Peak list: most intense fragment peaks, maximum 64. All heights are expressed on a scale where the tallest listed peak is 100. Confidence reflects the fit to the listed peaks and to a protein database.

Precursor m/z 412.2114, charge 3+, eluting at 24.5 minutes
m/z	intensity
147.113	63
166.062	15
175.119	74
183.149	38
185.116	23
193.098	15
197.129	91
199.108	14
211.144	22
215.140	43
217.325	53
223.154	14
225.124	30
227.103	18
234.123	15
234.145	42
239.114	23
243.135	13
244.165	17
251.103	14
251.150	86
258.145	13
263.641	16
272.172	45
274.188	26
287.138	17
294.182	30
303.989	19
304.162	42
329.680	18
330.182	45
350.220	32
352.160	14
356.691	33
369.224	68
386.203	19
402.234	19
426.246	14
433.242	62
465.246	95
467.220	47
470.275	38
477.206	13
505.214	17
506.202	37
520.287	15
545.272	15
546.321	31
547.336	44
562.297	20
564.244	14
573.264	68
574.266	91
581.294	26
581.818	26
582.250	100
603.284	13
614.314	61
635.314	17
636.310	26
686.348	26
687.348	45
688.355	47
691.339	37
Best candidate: QAHADLETPPR
Est. probability: 0.99
Molecular formula: C52H83N17O18 | Precursor error: +1.8 ppm | Explained intensity: 15% | Bond coverage: 5 of 10
Peak assignments: 175.119: y1; 272.172: y2; 369.224: y3; 185.116: y3^2; 470.275: y4; 636.310: b6; 545.272: y10-17^2; 505.214: b5-18; 506.202: b5-17
Likely co-fragmented peptide: ASREEILAQSK, charge 3, m/z 411.23; its peaks: 147.113: y1; 234.145: y2; 433.242: y4; 546.321: y5; 573.264: b5; 686.348: b6

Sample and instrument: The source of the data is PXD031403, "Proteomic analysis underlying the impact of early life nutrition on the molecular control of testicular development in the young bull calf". Derived from Bos taurus. Sample conditions: material: testes parenchyma. Protease for the digest: trypsin. Tandem mass spectra were obtained on Q Exactive by means of HCD fragmentation.